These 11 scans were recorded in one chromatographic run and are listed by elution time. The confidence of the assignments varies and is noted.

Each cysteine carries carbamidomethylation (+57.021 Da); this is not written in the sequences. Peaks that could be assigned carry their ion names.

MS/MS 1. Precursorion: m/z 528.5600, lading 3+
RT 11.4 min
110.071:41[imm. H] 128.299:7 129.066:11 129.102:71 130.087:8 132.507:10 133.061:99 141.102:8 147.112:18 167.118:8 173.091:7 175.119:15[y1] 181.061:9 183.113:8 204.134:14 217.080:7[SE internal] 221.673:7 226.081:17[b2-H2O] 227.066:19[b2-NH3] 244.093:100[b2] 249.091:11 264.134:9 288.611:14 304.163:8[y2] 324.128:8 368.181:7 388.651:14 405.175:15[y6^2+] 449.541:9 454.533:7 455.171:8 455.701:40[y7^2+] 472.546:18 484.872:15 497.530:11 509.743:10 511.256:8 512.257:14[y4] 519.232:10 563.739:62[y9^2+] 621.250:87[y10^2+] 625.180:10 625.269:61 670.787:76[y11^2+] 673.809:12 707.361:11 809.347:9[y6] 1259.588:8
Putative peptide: N(deam)QVDSETHCHAER [65%] / NQ(deam)VDSETHCHAER [15%] / NQVDSETHCHAER as its M+1 isotope [5%]

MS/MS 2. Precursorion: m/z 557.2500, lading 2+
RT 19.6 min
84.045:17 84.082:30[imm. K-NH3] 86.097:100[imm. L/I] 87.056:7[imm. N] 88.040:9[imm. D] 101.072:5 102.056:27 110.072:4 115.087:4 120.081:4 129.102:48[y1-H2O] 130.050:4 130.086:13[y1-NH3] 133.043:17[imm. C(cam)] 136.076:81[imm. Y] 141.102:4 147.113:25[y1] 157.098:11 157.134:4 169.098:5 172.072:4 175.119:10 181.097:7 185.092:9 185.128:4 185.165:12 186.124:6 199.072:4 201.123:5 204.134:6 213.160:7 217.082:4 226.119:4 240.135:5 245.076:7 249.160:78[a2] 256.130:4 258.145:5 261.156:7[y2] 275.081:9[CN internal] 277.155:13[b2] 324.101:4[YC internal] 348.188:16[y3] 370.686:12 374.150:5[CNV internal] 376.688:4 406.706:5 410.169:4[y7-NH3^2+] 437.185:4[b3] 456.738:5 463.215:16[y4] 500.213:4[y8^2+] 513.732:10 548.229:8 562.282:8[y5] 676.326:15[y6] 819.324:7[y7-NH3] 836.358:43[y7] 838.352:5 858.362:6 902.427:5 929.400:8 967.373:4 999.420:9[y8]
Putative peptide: LYCNVDSNK as its M+1 isotope [90%]

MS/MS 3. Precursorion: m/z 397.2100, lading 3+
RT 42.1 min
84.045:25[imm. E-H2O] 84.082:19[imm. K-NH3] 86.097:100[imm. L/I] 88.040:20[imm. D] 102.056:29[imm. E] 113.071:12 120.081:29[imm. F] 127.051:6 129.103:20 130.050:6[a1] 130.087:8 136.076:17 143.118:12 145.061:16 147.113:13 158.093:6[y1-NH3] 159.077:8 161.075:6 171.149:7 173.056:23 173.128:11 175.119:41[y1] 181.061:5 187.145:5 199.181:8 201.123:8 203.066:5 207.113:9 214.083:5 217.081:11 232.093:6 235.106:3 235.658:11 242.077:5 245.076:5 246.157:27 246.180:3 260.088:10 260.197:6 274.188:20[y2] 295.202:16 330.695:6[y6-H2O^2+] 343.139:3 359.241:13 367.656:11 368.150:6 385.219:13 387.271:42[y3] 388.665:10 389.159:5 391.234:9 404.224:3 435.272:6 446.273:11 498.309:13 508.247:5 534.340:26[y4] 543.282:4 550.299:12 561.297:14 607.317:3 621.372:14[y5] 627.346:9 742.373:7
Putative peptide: (ac)-DKEPGSFIVR [85%]

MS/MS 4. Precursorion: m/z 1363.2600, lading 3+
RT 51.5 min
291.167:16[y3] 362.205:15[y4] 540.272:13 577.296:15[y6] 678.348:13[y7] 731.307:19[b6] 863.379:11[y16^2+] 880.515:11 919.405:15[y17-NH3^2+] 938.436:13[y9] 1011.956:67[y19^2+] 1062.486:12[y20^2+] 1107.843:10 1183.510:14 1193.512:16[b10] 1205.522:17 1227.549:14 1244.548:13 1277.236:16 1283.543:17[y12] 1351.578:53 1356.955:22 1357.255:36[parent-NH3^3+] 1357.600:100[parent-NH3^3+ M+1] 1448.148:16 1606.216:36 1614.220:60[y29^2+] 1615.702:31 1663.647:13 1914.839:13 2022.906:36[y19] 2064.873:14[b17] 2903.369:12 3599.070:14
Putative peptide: MQVDQEEPHVEEQQQQTPAENKAESEEMETSQAGSK as its M+1 isotope [45%] / MQVDQEEPHVEEQQQ(deam)QTPAENKAESEEMETSQAGSK [10%] / MQVDQEEPHVEEQ(deam)QQQTPAENKAESEEMETSQAGSK [10%] / MQVDQEEPHVEEQQ(deam)QQTPAENKAESEEMETSQAGSK [10%]

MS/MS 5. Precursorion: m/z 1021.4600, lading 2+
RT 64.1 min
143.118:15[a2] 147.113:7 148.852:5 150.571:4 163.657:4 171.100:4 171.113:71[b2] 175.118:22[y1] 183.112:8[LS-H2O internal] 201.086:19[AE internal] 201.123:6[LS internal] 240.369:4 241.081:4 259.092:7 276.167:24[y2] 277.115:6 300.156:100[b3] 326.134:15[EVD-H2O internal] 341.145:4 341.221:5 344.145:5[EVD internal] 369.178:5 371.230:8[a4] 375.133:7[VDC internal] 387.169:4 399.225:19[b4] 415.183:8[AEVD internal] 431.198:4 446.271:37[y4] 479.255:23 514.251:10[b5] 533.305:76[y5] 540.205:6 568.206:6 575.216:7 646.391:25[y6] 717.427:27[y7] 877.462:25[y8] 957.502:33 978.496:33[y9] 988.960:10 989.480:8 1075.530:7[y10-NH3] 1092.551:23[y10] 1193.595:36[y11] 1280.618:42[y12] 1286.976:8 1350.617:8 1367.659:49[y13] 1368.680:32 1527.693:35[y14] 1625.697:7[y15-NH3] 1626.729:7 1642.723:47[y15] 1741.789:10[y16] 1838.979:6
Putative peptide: VAEVDCSSTNTCALSGLTR as its M+1 isotope [90%]

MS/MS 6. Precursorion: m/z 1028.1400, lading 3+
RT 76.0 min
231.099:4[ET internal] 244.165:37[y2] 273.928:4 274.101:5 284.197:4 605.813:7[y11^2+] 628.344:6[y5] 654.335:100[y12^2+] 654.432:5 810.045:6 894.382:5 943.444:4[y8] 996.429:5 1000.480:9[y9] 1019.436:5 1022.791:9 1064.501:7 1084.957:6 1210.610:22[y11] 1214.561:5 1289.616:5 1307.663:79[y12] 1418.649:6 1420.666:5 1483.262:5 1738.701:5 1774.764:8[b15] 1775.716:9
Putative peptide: EKQDLGEEETEETQQPPLGGEEPTWPK as its M+1 isotope [45%] / EKQDLGEEETEETQ(deam)QPPLGGEEPTWPK [5%]

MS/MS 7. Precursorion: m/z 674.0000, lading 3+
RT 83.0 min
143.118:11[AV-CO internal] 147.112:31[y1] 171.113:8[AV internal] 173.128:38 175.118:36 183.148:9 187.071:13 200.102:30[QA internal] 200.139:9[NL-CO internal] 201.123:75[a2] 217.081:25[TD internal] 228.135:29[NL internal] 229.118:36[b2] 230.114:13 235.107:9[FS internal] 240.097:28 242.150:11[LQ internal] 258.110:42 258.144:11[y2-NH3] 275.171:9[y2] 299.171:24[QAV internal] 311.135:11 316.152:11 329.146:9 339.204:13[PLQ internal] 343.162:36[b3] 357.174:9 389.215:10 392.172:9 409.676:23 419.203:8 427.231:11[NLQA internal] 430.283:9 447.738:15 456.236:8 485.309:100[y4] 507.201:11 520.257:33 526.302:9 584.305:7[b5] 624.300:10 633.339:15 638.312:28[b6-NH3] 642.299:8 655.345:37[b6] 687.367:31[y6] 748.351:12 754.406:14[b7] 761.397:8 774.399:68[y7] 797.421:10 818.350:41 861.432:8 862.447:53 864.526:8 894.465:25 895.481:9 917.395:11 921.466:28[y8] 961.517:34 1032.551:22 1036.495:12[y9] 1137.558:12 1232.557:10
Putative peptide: VENLQAVQ(deam)TDFSSDPLQK [75%] / VENLQAVQTDFSSDPLQK as its M+1 isotope [20%]
Deamidation and a 13C precursor both add about 1 Da.
Further peaks fit a co-eluting peptide: LDQEDALLGSYPVDDGCR (3+), giving y1 175.118, b3 357.174, y3 392.172, y4 507.201, y7 818.350

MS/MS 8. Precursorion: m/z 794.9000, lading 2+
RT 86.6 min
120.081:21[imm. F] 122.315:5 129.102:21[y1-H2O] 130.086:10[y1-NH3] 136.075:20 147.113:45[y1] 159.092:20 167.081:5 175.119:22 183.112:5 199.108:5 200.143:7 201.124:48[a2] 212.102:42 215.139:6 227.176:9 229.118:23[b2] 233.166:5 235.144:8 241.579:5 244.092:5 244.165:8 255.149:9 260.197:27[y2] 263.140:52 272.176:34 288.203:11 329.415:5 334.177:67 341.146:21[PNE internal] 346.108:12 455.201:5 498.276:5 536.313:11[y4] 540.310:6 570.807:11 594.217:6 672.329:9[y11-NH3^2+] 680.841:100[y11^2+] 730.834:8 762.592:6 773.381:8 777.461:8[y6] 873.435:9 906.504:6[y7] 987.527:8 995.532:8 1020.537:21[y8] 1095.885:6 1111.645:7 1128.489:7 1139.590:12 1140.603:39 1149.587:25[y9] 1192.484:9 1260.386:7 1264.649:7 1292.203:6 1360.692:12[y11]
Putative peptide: DIPNENELQFQ(deam)IK [95%]

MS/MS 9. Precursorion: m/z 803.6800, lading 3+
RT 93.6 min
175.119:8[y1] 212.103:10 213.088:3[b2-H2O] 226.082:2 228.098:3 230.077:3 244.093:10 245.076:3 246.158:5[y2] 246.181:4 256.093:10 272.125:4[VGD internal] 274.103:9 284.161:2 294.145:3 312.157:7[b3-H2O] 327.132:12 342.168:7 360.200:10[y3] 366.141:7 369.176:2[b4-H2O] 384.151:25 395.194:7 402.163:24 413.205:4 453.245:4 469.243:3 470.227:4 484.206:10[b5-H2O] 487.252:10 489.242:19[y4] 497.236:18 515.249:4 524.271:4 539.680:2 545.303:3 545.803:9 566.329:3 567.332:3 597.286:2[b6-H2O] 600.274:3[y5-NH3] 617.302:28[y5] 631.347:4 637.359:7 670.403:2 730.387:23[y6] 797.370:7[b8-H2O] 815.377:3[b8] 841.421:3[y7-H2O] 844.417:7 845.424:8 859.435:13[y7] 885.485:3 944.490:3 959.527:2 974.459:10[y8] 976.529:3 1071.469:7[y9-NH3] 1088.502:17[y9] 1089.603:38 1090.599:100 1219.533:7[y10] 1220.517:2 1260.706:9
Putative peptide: ETVGDLEAMN(deam)EMNDELQENAR [55%] / ETVGDLEAMNEMNDELQENAR as its M+1 isotope [45%]
Deamidation and a 13C precursor both add about 1 Da.

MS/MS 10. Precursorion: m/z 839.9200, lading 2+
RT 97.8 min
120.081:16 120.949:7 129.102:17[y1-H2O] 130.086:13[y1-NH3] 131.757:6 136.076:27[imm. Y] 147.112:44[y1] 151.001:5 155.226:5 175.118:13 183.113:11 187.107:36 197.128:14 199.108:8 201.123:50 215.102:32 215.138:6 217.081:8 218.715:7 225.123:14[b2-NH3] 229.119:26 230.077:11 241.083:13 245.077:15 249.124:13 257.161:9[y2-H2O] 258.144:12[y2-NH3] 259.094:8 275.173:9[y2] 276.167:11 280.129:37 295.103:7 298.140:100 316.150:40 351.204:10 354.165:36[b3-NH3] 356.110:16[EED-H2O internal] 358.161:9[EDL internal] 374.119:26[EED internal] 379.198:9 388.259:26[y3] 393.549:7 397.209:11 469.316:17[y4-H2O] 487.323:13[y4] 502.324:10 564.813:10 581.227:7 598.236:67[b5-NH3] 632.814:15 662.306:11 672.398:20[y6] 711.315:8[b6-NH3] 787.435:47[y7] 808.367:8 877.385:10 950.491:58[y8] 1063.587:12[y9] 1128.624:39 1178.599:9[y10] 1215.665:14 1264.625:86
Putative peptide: QLEEDLYDGQVLQK as its M+1 isotope [75%] / Q(deam)LEEDLYDGQVLQK [10%]
Deamidation and a 13C precursor both add about 1 Da.

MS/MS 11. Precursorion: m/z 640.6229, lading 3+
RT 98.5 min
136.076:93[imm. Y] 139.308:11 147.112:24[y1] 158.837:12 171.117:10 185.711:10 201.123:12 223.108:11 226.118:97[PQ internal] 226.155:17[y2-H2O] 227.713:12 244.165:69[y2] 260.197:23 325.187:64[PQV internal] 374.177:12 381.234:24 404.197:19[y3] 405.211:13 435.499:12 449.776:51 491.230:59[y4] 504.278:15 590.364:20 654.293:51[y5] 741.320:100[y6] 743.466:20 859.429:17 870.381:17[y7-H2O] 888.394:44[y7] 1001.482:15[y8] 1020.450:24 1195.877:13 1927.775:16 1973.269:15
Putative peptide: GDPQVYEELFSYSCPK as its M+1 isotope [90%]

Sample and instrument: This sample is of Homo sapiens origin. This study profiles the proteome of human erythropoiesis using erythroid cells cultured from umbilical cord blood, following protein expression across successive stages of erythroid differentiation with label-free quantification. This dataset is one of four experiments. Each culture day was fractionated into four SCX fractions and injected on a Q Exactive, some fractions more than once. Erythroid cells differentiated in culture from cord blood; proteins digested, peptides separated into 4 SCX fractions, label-free LC-MS/MS on Q Exactive. Sample conditions: material: erythroid cells differentiated from umbilical cord blood; fraction: SCX fraction 2; method: label-free, Q Exactive. Proteins were digested with trypsin. MS/MS fragmentation: HCD.